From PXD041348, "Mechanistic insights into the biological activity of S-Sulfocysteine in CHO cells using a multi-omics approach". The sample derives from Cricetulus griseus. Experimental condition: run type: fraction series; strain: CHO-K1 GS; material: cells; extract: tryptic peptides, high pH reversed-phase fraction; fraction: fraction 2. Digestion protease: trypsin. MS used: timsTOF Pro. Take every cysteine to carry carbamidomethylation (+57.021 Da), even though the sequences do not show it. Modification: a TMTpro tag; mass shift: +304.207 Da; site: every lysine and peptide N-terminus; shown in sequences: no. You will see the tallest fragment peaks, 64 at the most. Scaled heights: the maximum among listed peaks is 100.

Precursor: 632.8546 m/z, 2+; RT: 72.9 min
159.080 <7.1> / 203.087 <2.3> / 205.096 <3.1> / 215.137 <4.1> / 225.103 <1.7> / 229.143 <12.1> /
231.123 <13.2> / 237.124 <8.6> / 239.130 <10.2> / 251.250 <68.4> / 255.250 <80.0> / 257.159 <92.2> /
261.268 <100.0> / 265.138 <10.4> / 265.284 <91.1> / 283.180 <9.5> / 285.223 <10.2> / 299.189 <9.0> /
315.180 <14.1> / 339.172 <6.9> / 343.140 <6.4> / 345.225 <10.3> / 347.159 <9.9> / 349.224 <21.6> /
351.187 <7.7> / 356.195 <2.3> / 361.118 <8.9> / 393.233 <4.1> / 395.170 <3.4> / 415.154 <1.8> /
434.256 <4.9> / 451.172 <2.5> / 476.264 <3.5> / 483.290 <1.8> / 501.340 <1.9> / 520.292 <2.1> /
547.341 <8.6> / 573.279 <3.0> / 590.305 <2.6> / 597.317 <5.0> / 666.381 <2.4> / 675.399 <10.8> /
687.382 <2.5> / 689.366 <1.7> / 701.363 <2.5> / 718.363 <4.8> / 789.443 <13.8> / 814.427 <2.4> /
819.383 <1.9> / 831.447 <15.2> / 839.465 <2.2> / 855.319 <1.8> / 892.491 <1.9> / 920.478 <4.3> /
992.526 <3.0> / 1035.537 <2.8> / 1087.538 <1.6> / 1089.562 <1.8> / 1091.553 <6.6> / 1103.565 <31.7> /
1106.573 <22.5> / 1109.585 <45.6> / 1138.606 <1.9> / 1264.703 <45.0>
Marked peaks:
m/z 345.225: y3 +AVR
m/z 476.264: y4 +M
m/z 590.305: y5 +N
m/z 718.363: y6 +Q
m/z 831.447: y7 +L
m/z 434.256: b1 +E
m/z 547.341: b2 +L
m/z 675.399: b3 +Q
m/z 789.443: b4 +N
m/z 920.478: b5 +M
m/z 257.159: y2-NH3
m/z 573.279: y5-NH3
m/z 814.427: y7-NH3
m/z 892.491: a5
m/z 1264.703: p
Proposed peptide: ELQNMAVR
Assignment confidence: secure
Modifications: only the fixed ones; Mass error: +1.3 ppm; Explained intensity: 25%; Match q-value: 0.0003; Order taken from the database: A6-R8